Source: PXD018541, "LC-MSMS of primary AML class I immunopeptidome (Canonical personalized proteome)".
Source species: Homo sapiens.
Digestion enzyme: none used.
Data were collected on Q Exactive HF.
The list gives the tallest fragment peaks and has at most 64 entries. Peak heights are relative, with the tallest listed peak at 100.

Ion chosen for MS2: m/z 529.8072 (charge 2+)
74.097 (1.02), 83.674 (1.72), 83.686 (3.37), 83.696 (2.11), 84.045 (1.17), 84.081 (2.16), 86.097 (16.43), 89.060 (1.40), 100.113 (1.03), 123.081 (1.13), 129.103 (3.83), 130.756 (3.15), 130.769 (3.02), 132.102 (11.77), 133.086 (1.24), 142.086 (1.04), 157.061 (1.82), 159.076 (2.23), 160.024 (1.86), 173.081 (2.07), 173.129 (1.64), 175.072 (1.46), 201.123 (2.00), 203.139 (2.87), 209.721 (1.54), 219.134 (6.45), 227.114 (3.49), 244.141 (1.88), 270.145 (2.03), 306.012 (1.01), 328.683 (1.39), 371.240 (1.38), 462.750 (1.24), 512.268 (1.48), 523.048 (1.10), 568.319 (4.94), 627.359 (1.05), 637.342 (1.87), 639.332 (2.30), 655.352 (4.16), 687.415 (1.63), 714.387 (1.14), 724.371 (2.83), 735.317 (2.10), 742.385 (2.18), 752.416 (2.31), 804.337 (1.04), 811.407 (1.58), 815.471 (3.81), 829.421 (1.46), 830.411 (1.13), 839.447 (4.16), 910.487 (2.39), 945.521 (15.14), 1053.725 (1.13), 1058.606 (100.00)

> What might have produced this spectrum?
SRQQRLSAL 0.99

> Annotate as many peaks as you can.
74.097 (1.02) unassigned, 83.674 (1.72) unassigned, 83.686 (3.37) unassigned, 83.696 (2.11) unassigned, 84.045 (1.17) immonium Q-NH3, 84.081 (2.16) unassigned, 86.097 (16.43) immonium L/I, 89.060 (1.40) unassigned, 100.113 (1.03) unassigned, 123.081 (1.13) unassigned, 129.103 (3.83) unassigned, 130.756 (3.15) unassigned, 130.769 (3.02) unassigned, 132.102 (11.77) y1, 133.086 (1.24) unassigned, 142.086 (1.04) unassigned, 157.061 (1.82) unassigned, 159.076 (2.23) unassigned, 160.024 (1.86) unassigned, 173.081 (2.07) unassigned, 173.129 (1.64) unassigned, 175.072 (1.46) unassigned, 201.123 (2.00) unassigned, 203.139 (2.87) y2, 209.721 (1.54) unassigned, 219.134 (6.45) unassigned, 227.114 (3.49) b2-NH3, 244.141 (1.88) b2, 270.145 (2.03) unassigned, 306.012 (1.01) unassigned, 328.683 (1.39) b5++, 371.240 (1.38) unassigned, 462.750 (1.24) unassigned, 512.268 (1.48) unassigned, 523.048 (1.10) unassigned, 568.319 (4.94) unassigned, 627.359 (1.05) unassigned, 637.342 (1.87) unassigned, 639.332 (2.30) b5-NH3, 655.352 (4.16) unassigned, 687.415 (1.63) y6, 714.387 (1.14) unassigned, 724.371 (2.83) unassigned, 735.317 (2.10) unassigned, 742.385 (2.18) unassigned, 752.416 (2.31) b6-NH3, 804.337 (1.04) unassigned, 811.407 (1.58) unassigned, 815.471 (3.81) y7, 829.421 (1.46) unassigned, 830.411 (1.13) unassigned, 839.447 (4.16) b7-NH3, 910.487 (2.39) b8-NH3, 945.521 (15.14) unassigned, 1053.725 (1.13) unassigned, 1058.606 (100.00) p

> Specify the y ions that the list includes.
y1, y2, y6 and y7.

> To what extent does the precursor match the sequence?
We calculate m/z 529.8069, so the error is +0.6 ppm.

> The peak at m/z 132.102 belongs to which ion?
Ion: y1. m/z: 132.102. Corresponds to the last residue (L), charge 1+.